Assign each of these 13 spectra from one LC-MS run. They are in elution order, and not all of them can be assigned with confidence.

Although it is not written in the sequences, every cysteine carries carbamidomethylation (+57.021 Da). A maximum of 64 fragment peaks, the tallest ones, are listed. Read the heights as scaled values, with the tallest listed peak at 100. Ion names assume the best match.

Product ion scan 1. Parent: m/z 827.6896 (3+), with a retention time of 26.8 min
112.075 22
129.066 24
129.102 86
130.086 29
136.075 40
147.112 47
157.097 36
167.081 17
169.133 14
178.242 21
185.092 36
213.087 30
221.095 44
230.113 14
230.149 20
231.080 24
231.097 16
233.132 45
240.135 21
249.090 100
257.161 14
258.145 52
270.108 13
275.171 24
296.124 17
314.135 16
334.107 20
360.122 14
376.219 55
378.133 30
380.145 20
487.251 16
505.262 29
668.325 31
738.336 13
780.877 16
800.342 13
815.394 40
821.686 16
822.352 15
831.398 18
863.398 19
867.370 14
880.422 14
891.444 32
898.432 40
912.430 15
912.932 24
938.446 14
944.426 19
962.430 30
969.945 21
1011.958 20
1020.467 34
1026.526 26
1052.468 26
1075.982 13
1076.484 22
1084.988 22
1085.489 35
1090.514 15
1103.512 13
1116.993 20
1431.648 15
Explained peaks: y1 +K = 147.112; y2 +Q = 275.171; y3 +T = 376.219; y4 +E = 505.262; y5 +Y = 668.325; y6 +F = 815.394; y14(2+) = 944.426; y16(2+) +TD = 1052.468; y17(2+) +E = 1116.993; b2 +M[+15.9949]T = 249.090; b3 +E = 378.133; y1-18 = 129.102; y1-17 = 130.086; y2-18 = 257.161; y2-17 = 258.145; y4-18 = 487.251; b2-64 = 185.092; b2-18 = 231.080; b3-64 = 314.135; b3-18 = 360.122; a2 = 221.095; precursor-18(3+) = 821.686; internal TDY = 380.145; Imm-Y = 136.075
Candidate: M[+15.9949]TETDYTKEEM[+31.9898]KMFYETQK
Conf.: 0.55
Could also be: M[+15.9949]TETDYTKEEMKM[+31.9898]FYETQK [0.30]

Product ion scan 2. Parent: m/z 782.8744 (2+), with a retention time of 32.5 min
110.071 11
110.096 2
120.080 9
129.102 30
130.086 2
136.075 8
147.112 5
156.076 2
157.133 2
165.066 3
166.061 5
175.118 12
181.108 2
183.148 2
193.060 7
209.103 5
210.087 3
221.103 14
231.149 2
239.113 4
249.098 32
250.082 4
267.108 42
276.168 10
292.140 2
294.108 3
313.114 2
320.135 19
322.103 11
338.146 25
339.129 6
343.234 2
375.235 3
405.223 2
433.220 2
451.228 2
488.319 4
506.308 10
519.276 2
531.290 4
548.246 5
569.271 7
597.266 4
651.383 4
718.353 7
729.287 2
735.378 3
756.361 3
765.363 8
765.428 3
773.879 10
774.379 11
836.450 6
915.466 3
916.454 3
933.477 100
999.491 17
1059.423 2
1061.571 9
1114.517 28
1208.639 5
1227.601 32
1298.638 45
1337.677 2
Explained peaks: y1 +R = 175.118; y2 +T = 276.168; y3 +V = 375.235; y4 +L = 488.319; y5 +Y = 651.383; y6 +N = 765.428; y8 +M[+31.9898]A = 999.491; y9 +D = 1114.517; y10 +L = 1227.601; y11 +A = 1298.638; y12(2+) +H = 718.353; b2 +EH = 267.108; b3 +A = 338.146; b4 +L = 451.228; b6 +DM[+31.9898] = 729.287; b2-18 = 249.098; b3-18 = 320.135; b4-18 = 433.220; b5-18 = 548.246; b9-18 = 1059.423; a2 = 239.113; internal HA-28 = 181.108; internal HA = 209.103; Imm-H = 110.071; Imm-Y = 136.075
Candidate: EHALDM[+31.9898]ANYLVTR
Conf.: 0.90

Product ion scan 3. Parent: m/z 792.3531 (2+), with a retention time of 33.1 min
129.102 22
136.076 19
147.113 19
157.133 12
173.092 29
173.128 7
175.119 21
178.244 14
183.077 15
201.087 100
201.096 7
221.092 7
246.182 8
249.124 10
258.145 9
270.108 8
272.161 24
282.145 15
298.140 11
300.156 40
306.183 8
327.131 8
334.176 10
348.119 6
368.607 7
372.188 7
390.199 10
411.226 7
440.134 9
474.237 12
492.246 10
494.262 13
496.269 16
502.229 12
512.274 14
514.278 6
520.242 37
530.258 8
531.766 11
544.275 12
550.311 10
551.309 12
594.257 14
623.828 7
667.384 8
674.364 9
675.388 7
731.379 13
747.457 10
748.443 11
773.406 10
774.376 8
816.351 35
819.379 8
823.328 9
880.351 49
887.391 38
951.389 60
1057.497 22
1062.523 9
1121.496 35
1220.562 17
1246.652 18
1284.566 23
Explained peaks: y1 +K = 147.113; y3 +NE = 390.199; y5 +GM[+15.9949] = 594.257; y7 +ND = 823.328; y8 +G = 880.351; y9 +A = 951.389; y11 +GI = 1121.496; y12 +Y = 1284.566; b2 +SP[+15.9949] = 201.087; b3 +V = 300.156; b5 +YG = 520.242; y1-18 = 129.102; y2-18 = 258.145; y3-18 = 372.188; y5-64 = 530.258; y8-64 = 816.351; y9-64 = 887.391; y11-64 = 1057.497; y12-64 = 1220.562; b2-18 = 183.077; b3-18 = 282.145; b5-18 = 502.229; a2 = 173.092; a3 = 272.161; a5 = 492.246; internal YG = 221.092; internal YGI = 334.176; Imm-Y = 136.076
Candidate: SP[+15.9949]VYGIAGNDGM[+15.9949]NEK
Conf.: 0.75
Could also be: other [0.25]

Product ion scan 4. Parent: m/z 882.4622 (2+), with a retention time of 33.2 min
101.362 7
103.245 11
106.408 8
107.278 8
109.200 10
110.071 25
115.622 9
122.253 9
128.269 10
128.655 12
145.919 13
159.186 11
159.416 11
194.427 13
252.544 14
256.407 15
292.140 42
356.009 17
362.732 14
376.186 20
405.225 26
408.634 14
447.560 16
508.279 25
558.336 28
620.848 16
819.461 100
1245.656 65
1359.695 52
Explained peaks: y5 = 558.336; y11 = 1245.656; y12 +N = 1359.695; b3 +PGH = 292.140; b4 +I = 405.225; Imm-H = 110.071
Candidate: PGHINPLYAQDNGVLR
Conf.: 0.90

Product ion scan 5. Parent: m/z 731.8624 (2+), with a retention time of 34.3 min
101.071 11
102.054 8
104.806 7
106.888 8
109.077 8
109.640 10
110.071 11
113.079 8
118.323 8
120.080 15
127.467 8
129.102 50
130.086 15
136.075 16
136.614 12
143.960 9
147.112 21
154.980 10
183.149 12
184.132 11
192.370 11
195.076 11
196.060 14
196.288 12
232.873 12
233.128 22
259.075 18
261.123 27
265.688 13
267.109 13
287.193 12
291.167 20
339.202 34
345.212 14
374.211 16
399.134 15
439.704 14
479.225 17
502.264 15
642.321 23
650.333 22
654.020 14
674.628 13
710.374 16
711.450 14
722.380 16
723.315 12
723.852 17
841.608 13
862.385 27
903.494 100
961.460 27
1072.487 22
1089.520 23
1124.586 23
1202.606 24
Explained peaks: y1 +K = 147.112; y3 +SG = 291.167; y8 = 862.385; y9 +V = 961.460; y10 +Q = 1089.520; y11 +L = 1202.606; b2 +FP[+15.9949] = 261.123; b3 +L = 374.211; b4 +Q = 502.264; y1-18 = 129.102; y1-17 = 130.086; y10-17 = 1072.487; a2 = 233.128; Imm-Q = 101.071; Imm-F = 120.080
Candidate: FP[+15.9949]LQVDVDNQSGK
Conf.: 0.60
Could also be: other [0.40]

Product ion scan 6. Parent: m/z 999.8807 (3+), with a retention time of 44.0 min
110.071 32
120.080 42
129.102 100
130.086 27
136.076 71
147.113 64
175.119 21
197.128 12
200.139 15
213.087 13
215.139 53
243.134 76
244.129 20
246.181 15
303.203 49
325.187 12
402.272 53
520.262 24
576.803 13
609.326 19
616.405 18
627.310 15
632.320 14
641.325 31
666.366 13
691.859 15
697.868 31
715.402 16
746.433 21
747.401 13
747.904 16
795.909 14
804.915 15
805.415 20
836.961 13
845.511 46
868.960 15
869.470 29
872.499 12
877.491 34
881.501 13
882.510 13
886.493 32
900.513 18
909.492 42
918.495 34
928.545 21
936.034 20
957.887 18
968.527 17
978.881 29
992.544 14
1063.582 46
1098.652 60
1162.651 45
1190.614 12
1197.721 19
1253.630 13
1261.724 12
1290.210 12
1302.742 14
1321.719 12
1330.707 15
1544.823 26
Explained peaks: y1 +K = 147.113; y2 +V = 246.181; y3 +G = 303.203; y4 +V = 402.272; y6 +TI = 616.405; y9 +GAT = 845.511; y10 +M[+15.9949] = 992.544; y11 +A = 1063.582; y12 +V = 1162.651; y13 +V = 1261.724; y24(2+) = 1321.719; b2 +EL = 243.134; b6 = 746.433; b7 +Y = 909.492; b10(2+) +PM[+15.9949]Q = 641.325; b11(2+) +L = 697.868; b12(2+) +V = 747.401; b13(2+) +D = 804.915; b14(2+) +K = 868.960; b15(2+) +V = 918.495; y1-18 = 129.102; y1-17 = 130.086; y10-64 = 928.545; y12-64 = 1098.652; y13-64 = 1197.721; b10-18(2+) = 632.320; b13-64 = 1544.823; b13-18(2+) = 795.909; a2 = 215.139; a7 = 881.501; internal DK = 244.129; Imm-H = 110.071; Imm-Y = 136.076; b12(2+) iso1 = 747.904; b13(2+) iso1 = 805.415; a7 iso1 = 882.510
Candidate: ELLPHRYPM[+15.9949]QLVDKVVAM[+15.9949]GATTIVGVK
Conf.: 0.65
Could also be: other [0.35]

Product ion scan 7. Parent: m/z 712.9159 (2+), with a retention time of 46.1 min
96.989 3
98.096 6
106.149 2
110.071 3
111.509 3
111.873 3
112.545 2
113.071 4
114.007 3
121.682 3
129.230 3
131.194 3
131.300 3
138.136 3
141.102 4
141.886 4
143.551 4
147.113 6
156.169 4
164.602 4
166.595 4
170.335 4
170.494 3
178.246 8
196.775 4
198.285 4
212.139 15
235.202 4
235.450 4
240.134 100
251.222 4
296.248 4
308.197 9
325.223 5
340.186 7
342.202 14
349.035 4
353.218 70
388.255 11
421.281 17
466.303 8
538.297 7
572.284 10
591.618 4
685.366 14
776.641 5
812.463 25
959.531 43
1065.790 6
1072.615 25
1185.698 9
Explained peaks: y1 +K = 147.113; y3 +LQ = 388.255; y7 = 812.463; y8 +F = 959.531; y9 +L = 1072.615; y10 +L = 1185.698; b2 +[+26.0157]-VN = 240.134; b3 +L = 353.218; b4 +L = 466.303; a1 = 98.096; a2 = 212.139; a3 = 325.223; Imm-H = 110.071
Candidate: [+26.0157]-VNLLFTSHVLQK
Conf.: 0.85
Could also be: other [0.15]

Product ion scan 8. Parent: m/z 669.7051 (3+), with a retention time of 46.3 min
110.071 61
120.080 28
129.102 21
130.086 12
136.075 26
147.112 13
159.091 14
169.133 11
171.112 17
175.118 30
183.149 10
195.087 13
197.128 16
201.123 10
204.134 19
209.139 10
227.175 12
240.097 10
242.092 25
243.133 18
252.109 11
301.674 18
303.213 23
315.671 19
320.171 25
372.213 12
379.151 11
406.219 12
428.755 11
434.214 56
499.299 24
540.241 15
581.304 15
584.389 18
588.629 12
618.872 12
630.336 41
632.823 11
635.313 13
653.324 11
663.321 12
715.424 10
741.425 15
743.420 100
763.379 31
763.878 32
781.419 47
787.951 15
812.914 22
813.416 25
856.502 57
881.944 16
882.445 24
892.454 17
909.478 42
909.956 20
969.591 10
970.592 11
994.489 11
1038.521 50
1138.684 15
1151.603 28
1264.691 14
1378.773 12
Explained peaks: y1 +K = 147.112; y2 +R = 303.213; y4 +YD = 581.304; y6 +LS = 781.419; y7 +Q = 909.478; y8 +E = 1038.521; y9 +L = 1151.603; y10 +L = 1264.691; b3 +[+26.0157]-VGH = 320.171; b4 +N = 434.214; b6 +PV = 630.336; b6(2+) = 315.671; b7 +L = 743.420; b7(2+) = 372.213; b8 +L = 856.502; b8(2+) = 428.755; b9 +L = 969.591; y1-18 = 129.102; y1-17 = 130.086; y7-17 = 892.454; a4 = 406.219; a7 = 715.424; internal PV-28 = 169.133; internal GH = 195.087; internal PV = 197.128; internal LS = 201.123; internal LL = 227.175; internal LE = 243.133; internal HN = 252.109; Imm-H = 110.071; Imm-Y = 136.075; b9 iso1 = 970.592
Candidate: [+26.0157]-VGHNPVLLLEQLSYDRK
Conf.: 0.85
Could also be: other [0.15]

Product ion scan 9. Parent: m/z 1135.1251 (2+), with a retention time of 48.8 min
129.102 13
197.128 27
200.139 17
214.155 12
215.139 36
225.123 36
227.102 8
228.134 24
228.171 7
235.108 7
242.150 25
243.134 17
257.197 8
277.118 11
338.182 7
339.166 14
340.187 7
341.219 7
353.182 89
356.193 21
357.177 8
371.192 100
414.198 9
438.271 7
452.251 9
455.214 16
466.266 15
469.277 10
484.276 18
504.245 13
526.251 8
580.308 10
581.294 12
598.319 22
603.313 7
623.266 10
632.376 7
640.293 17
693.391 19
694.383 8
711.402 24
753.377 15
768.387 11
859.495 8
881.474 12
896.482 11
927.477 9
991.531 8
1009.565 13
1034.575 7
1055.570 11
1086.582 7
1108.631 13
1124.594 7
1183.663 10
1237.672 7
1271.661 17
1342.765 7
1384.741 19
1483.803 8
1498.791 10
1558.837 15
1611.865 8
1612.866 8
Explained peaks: y9 = 927.477; y10 +K = 1055.570; y11 +K = 1183.663; y14 +FEV = 1558.837; b2 +EI = 243.134; b3 +Q = 371.192; b4 +I = 484.276; b5 +N = 598.319; b6 +I = 711.402; b9 +FEV = 1086.582; b11 +KK = 1342.765; b17(2+) = 991.531; b2-18 = 225.123; b3-18 = 353.182; b4-18 = 466.266; b5-18 = 580.308; b5-17 = 581.294; b6-18 = 693.391; b6-17 = 694.383; a2 = 215.139; internal IN-28 = 200.139; internal IQ-28 = 214.155; internal PE = 227.102; internal IN = 228.134; internal VK = 228.171; internal IQ = 242.150; internal KK = 257.197; internal FE = 277.118; internal PEL = 340.187; internal INI = 341.219; internal QIN = 356.193; internal LDAN = 414.198; internal PELD = 455.214; internal IQIN = 469.277; internal NIFE = 504.245; internal PELDA = 526.251; internal PELDAN = 640.293
Candidate: EIQINIFEVKKPELDANIVG
Conf.: 0.90

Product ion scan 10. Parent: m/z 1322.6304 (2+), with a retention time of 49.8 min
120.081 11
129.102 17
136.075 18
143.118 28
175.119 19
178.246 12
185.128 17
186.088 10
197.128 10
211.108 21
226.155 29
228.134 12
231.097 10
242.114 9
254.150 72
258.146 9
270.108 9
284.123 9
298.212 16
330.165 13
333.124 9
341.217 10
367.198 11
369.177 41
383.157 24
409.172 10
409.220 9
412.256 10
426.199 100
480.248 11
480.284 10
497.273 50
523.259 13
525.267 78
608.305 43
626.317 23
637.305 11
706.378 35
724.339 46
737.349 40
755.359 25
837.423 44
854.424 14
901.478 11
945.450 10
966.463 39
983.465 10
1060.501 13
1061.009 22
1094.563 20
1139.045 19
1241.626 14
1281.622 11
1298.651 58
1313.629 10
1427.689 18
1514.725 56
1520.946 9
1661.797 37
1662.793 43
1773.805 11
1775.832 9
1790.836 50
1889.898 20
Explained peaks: y1 +R = 175.119; y3 +SF = 409.220; y4 +N = 523.259; y5 +N = 637.305; y6 +S = 724.339; y7 +I = 837.423; y8 +E = 966.463; y9 +K = 1094.563; y10 +F = 1241.626; y11 +G = 1298.651; y12 +E = 1427.689; y13 +S = 1514.725; y14 +F = 1661.797; y15 +E = 1790.836; y16 +V = 1889.898; y16(2+) = 945.450; y18(2+) +TE = 1060.501; b2 +[+26.0157]-VQ = 254.150; b3 +D = 369.177; b4 +G = 426.199; b5 +V = 525.267; b6 +T = 626.317; b7 +E = 755.359; b8 +V = 854.424; b9 +E = 983.465; y11-17 = 1281.622; y15-17 = 1773.805; b4-17 = 409.172; b6-18 = 608.305; b7-18 = 737.349; a2 = 226.155; a5 = 497.273; precursor-18(2+) = 1313.629; internal TE = 231.097; internal KE = 258.146; internal VTE = 330.165; Imm-F = 120.081; y18(2+) iso1 = 1061.009; y14 iso1 = 1662.793
Candidate: [+26.0157]-VQDGVTEVEFSEGFKEISNNSFR
Conf.: 0.90

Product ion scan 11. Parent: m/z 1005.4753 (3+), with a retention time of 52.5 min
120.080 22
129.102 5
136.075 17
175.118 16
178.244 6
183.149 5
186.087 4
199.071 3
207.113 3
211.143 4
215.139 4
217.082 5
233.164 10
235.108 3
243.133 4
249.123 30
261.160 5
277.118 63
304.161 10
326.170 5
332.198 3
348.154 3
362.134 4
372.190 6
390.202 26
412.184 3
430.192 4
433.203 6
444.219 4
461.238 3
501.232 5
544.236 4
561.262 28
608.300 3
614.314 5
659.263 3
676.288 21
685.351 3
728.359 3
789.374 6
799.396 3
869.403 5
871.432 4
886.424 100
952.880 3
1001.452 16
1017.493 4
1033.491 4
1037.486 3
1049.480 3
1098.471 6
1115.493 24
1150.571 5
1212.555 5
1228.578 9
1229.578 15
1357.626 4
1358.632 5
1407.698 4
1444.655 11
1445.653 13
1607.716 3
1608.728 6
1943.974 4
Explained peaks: y1 +R = 175.118; y2 +E = 304.161; y3 +E = 433.203; y4 +Q = 561.262; y5 +D = 676.288; y6 +I = 789.374; y7 +P = 886.424; y8 +D = 1001.452; y8(2+) = 501.232; y9 +N = 1115.493; y10 +L = 1228.578; y11 +E = 1357.626; y12 +S = 1444.655; y13 +Y = 1607.716; b2 +FE = 277.118; b3 +L = 390.202; b9 = 1037.486; b10 +I = 1150.571; y4-17 = 544.236; y5-17 = 659.263; y7-17 = 869.403; y9-17 = 1098.471; b3-18 = 372.190; a2 = 249.123; internal PI-28 = 183.149; internal AN = 186.087; internal SE-18 = 199.071; internal AY-28 = 207.113; internal PI = 211.143; internal EL-28 = 215.139; internal SE = 217.082; internal LF-28 = 233.164; internal AY = 235.108; internal EL = 243.133; internal LF = 261.160; internal DPI = 326.170; internal LFA = 332.198; internal N[+0.9840]GKE = 430.192; internal ELFA = 461.238; Imm-F = 120.080; Imm-Y = 136.075; y10 iso1 = 1229.578; y11 iso1 = 1358.632; y12 iso1 = 1445.653; y13 iso1 = 1608.728
Candidate: FELFAN[+0.9840]GKEIANAYSELNDPIDQEER via the M+1 peak
Conf.: 0.90

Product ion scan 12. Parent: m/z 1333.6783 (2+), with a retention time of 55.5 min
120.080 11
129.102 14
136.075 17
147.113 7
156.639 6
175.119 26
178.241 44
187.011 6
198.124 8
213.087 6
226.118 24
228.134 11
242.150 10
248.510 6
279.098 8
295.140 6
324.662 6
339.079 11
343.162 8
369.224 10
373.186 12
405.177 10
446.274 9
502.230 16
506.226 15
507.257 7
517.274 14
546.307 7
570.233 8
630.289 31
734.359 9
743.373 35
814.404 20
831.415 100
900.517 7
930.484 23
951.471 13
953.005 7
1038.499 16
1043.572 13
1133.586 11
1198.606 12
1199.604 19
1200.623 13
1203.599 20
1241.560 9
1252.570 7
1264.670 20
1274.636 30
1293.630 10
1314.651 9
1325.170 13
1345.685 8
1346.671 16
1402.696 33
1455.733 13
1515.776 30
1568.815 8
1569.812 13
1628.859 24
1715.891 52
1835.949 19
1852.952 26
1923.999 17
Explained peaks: y1 +R = 175.119; y4 +SAI = 446.274; y6 +CQ = 734.359; y7 +P = 831.415; y8 +V = 930.484; y9 +L = 1043.572; y10 +C = 1203.599; y11 +A = 1274.636; y12 +Q = 1402.696; y13 +I = 1515.776; y14 +L = 1628.859; y15 +S = 1715.891; y16 +H = 1852.952; y17 +A = 1923.999; b2 +[+26.0157]-AQ = 226.118; b3 +F = 373.186; b4 +E = 502.230; b5 +Q = 630.289; b6 +L = 743.373; b7 +A = 814.404; b8 +H = 951.471; b9 +S = 1038.499; b11 +LI = 1264.670; b16 = 1835.949; b10-18 = 1133.586; a2 = 198.124; precursor-17(2+) = 1325.170; internal QL = 242.150; internal QFE = 405.177; Imm-F = 120.080
Candidate: [+26.0157]-AQFEQLAHSLIQACLVPCQSAIR
Conf.: 0.90

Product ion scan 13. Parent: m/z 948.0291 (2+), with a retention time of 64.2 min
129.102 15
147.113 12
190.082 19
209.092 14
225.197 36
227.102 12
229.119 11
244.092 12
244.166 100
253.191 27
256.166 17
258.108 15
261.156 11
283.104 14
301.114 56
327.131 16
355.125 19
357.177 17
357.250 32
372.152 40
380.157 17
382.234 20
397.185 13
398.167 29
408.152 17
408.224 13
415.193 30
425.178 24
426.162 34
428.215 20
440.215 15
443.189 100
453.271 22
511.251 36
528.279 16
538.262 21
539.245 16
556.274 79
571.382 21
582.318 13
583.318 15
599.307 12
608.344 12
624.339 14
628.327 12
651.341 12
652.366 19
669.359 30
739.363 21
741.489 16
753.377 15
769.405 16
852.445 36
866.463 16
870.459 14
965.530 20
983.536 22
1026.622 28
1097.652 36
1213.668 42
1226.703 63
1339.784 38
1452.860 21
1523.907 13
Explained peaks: y1 +K = 147.113; y2 +P = 244.166; y3 +I = 357.250; y5 +TI = 571.382; y7 +AV = 741.489; y10 +GEV = 1026.622; y11 +A = 1097.652; y12 +E = 1226.703; y13 +I = 1339.784; y14 +L = 1452.860; y15 +A = 1523.907; b3 +N[+0.9840]GQ = 301.114; b4 +A = 372.152; b5 +A = 443.189; b6 +L = 556.274; b7 +I = 669.359; y1-18 = 129.102; b3-18 = 283.104; b4-17 = 355.125; b5-18 = 425.178; b5-17 = 426.162; b6-18 = 538.262; b6-17 = 539.245; b7-18 = 651.341; a5 = 415.193; a6 = 528.279; internal EV = 229.119; internal AAL = 256.166; internal EAG = 258.108; internal AGEV = 357.177
Candidate: N[+0.9840]GQAALIEAGEVAVTIIPK
Conf.: 0.70
Could also be: NGQ[+0.9840]AALIEAGEVAVTIIPK [0.30]

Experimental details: The material is from Prevotella intermedia ATCC 25611 = DSM 20706. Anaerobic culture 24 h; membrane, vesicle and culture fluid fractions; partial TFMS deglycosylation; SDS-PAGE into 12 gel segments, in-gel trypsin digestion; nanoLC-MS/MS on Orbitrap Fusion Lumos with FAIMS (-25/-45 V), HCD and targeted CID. Experimental condition: strain: ATCC 25611; medium: brain-heart infusion and tryptic soy broth with hemin, vitamin K and cysteine; time: 24 h growth. The proteins were cleaved with trypsin. Instrument of acquisition: Orbitrap Fusion Lumos.